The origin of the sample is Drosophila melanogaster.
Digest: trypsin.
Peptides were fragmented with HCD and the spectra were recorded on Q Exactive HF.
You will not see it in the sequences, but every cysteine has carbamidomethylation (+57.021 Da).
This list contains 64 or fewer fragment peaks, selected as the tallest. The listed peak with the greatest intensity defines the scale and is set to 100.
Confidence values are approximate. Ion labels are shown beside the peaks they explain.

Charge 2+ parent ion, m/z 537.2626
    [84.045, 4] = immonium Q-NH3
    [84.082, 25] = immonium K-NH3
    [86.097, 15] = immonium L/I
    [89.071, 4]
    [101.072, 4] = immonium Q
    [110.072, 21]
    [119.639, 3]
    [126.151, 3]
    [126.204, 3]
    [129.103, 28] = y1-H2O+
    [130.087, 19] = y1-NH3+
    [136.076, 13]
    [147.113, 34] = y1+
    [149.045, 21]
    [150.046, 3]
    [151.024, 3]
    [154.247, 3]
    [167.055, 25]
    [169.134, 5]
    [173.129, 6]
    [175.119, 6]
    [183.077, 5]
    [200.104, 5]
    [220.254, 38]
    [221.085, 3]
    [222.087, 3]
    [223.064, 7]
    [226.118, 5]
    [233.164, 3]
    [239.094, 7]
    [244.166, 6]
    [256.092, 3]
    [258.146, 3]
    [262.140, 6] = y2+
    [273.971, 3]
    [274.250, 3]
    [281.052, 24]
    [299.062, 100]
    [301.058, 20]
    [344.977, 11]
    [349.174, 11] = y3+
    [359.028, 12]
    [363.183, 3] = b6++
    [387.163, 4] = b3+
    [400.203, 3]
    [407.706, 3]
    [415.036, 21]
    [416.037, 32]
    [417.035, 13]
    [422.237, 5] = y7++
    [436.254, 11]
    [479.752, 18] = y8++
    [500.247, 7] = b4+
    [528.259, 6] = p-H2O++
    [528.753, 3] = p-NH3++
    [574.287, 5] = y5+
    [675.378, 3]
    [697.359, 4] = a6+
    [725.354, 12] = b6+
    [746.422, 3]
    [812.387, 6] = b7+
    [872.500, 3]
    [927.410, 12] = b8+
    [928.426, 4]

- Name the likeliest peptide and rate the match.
  DDRLPQSDK
Reliability: 0.99
Alternatives: none

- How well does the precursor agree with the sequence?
  The theoretical m/z is 537.2647, which gives an error of -4.0 ppm.

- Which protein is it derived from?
  Histone deacetylase HDAC1 (HDAC1, Q94517), residues 400 to 408 (shared; other genes: 1).

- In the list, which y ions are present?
  y1, y2, y3, y5, y7 and y8.

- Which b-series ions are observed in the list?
  b3, b4, b6, b7 and b8.